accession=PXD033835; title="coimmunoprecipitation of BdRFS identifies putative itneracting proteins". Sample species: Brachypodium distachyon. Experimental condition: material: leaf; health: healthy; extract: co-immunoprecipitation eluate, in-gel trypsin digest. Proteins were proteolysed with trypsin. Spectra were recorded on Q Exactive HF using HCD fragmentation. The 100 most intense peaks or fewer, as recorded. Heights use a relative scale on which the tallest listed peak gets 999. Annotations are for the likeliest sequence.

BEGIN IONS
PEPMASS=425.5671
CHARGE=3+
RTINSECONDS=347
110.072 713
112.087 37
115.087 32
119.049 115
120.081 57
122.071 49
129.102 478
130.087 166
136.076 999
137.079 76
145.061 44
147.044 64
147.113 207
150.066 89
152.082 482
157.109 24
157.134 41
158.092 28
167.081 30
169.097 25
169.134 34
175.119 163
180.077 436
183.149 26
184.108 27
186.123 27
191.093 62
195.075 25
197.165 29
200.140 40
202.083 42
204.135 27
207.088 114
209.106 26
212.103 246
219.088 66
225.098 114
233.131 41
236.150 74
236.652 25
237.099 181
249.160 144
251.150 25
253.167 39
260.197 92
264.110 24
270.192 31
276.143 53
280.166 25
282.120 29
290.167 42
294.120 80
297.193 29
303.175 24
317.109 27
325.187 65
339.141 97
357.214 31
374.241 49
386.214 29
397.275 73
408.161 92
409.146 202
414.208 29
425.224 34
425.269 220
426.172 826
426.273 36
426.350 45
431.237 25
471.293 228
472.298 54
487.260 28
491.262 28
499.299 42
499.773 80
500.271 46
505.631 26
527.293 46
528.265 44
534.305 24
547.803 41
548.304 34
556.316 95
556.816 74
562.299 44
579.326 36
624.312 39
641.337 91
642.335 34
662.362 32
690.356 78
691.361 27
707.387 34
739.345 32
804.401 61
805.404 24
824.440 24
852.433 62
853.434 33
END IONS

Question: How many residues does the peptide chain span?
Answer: Length: 10 residues.

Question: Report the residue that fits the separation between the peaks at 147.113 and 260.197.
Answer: The gap equals 113.084 and corresponds to leucine or isoleucine (L/I), which has a residue mass of 113.084.

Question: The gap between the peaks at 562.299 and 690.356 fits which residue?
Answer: Measured gap 128.057 versus residue mass 128.059: a match to glutamine (Q).

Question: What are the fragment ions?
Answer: 147.113 y1; 260.197 y2; 374.241 y3; 471.293 y4; 236.150 y4^2; 499.773 y8^2; 556.316 y9^2; 562.299 b4; 690.356 b5; 804.401 b6; 129.102 y1-H2O; 130.087 y1-NH3; 357.214 y3-NH3; 491.262 y8-NH3^2; 547.803 y9-NH3^2; 249.160 a2; 534.305 a4; 662.362 a5; 325.187 internal PNI; 414.208 internal REQ; 527.293 internal LREQ; 112.087 R-NH3 immonium; 136.076 Y immonium; 137.079 Y immonium isotope; 236.652 y4^2 isotope; 472.298 y4 isotope; 500.271 y8^2 isotope; 548.304 y9-NH3^2 isotope; 556.816 y9^2 isotope; 691.361 b5 isotope; 805.404 b6 isotope

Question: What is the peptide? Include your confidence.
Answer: YLREQNPNIK
Assignment confidence: 99%

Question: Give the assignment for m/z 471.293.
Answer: The peak at m/z 471.293 comes from y4, that is, the last 4 residues (PNIK), charge 1+.

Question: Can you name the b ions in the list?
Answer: b4, b5 and b6.

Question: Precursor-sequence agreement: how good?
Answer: Calculation gives m/z 425.5666, hence an error of +1.2 ppm.